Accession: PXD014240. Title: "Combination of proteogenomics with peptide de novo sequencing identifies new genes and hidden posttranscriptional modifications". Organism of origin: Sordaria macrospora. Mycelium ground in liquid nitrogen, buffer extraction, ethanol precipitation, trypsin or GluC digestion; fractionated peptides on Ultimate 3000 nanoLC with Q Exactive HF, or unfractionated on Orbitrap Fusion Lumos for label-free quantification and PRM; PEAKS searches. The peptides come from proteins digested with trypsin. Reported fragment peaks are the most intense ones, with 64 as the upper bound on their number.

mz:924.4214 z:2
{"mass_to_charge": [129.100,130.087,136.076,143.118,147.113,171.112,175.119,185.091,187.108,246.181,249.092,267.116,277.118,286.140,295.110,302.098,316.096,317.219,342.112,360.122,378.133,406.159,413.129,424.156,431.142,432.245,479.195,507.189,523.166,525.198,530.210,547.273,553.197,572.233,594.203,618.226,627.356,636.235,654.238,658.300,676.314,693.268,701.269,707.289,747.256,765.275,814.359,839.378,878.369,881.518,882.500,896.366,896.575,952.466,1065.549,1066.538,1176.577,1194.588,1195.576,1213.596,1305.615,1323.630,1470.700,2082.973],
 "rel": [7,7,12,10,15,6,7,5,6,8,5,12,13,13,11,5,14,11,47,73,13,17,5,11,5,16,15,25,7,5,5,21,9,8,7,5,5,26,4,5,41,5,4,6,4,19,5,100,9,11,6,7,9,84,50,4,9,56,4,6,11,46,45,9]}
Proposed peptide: ETM(+15.99)FEELLYEDDAVK, 99%
Molecular formula: C81H122N16O31S; Theoretical neutral mass: 1846.8183 Da; Cleavages seen: 12 of 14; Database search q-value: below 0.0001; From protein: dynamin GTPase (SMACR_08468, A0A8S8ZH50); Taxon: Sordaria macrospora; Neutral mass: 1846.828 Da
Fragment annotation:
m/z 130.087: y(1)-NH3+
m/z 136.076: immonium Y
m/z 143.118: AV-CO internal
m/z 147.113: y(1)+
m/z 171.112: AV internal
m/z 246.181: y(2)+
m/z 249.092: TM(+15.99) internal
m/z 267.116: M(+15.99)F-CO internal
m/z 277.118: FE internal
m/z 286.140: DAV internal
m/z 295.110: M(+15.99)F internal
m/z 302.098: DDA internal
m/z 317.219: y(3)+
m/z 360.122: b(3)-H2O+
m/z 378.133: b(3)+
m/z 406.159: FEE internal
m/z 424.156: M(+15.99)FE internal
m/z 431.142: EDDA internal
m/z 432.245: y(4)+
m/z 507.189: b(4)-H2O+
m/z 523.166: YEDD internal
m/z 525.198: b(4)+
m/z 547.273: y(5)+
m/z 553.197: M(+15.99)FEE internal
m/z 636.235: b(5)-H2O+
m/z 654.238: b(5)+
m/z 658.300: y(6)-H2O+
m/z 676.314: y(6)+
m/z 765.275: b(6)-H2O+
m/z 839.378: y(7)+
m/z 896.366: b(7)+
m/z 952.466: y(8)+
m/z 1065.549: y(9)+
m/z 1176.577: y(10)-H2O+
m/z 1194.588: y(10)+
m/z 1305.615: y(11)-H2O+
m/z 1323.630: y(11)+
m/z 1470.700: y(12)+